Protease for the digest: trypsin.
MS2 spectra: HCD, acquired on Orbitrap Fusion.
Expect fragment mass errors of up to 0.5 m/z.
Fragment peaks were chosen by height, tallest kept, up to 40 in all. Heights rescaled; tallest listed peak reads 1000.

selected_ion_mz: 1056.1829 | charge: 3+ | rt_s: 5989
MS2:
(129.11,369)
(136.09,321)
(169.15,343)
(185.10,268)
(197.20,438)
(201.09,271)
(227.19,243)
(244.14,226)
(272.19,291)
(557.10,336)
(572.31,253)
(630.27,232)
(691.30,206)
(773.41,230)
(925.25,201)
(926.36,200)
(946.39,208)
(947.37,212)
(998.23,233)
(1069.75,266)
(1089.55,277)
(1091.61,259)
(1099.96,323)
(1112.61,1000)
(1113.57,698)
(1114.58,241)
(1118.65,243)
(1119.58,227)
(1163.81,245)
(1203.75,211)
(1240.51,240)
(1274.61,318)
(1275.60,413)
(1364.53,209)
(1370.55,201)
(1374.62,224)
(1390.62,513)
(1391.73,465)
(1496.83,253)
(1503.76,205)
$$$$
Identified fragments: 272.19 y2; 773.41 y7; 1112.61 y10; 557.10 y10++; 1275.60 y11; 1390.62 y12; 1503.76 y13; 201.09 b3++; 630.27 b5; 946.39 b8; 1274.61 b11; 1374.62 y24-H2O++; 136.09 Imm-Y; 1113.57 y10 isotope; 1391.73 y12 isotope
First choice: QRDTEMGQQSLLFQIDYPEIAEGIMPR selected as M+1 (probable)
Chemical formula: C137H217N37O45S2 | Monoisotopic mass: 3164.5271 Da | Matched intensity: 47% | Cleavages seen: 10 of 26 | Protein's organism: Mus musculus | Observed mass: 3165.527 Da (M+1 peak)